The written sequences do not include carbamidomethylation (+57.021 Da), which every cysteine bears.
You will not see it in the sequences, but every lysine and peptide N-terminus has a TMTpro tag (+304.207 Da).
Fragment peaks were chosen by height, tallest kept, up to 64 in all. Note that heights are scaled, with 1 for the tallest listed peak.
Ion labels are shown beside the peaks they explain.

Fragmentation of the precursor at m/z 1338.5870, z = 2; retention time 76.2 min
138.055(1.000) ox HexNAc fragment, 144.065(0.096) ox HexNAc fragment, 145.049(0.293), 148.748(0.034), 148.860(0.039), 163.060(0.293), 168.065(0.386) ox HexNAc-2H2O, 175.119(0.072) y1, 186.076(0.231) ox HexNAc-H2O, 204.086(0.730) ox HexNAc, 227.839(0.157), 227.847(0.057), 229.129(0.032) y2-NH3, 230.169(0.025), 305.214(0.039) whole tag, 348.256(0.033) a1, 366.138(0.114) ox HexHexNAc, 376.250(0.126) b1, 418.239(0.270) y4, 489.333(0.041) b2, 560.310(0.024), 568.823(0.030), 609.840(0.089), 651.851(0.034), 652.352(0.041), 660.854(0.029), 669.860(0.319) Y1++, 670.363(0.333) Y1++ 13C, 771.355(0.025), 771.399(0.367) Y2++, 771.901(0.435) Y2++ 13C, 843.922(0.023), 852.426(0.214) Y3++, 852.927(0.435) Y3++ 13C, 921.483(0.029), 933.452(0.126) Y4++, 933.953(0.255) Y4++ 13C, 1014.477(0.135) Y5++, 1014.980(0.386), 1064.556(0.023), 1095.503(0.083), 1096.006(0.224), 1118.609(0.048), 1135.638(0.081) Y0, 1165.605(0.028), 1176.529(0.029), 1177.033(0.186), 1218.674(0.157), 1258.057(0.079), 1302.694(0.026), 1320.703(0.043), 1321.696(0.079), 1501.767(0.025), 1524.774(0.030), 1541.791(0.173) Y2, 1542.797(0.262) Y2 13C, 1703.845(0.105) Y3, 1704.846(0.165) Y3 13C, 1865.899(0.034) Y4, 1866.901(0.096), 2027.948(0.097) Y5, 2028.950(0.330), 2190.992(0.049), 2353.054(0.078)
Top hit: AIN(+1540.53)DTAAR
Reliability: 90%
Modified residues: an N-glycan of composition HexNAc2Hex7 on N3
Theoretical neutral mass: 2675.1603 Da
Bonds covered: 4 of 7
Protein match: Desmocollin-2 (DSC2, Q02487)
Neutral mass: 2675.159 Da
Order not fixed by the main ion series: N3-D4, T5-A7

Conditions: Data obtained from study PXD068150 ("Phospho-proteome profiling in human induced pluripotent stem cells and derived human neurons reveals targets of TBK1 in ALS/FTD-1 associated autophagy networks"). Sampled organism(s): Homo sapiens. Sample conditions: method: TMTpro 18-plex, Orbitrap HCD MS2. Peptides were generated by digestion with trypsin. Fragmentation used: HCD.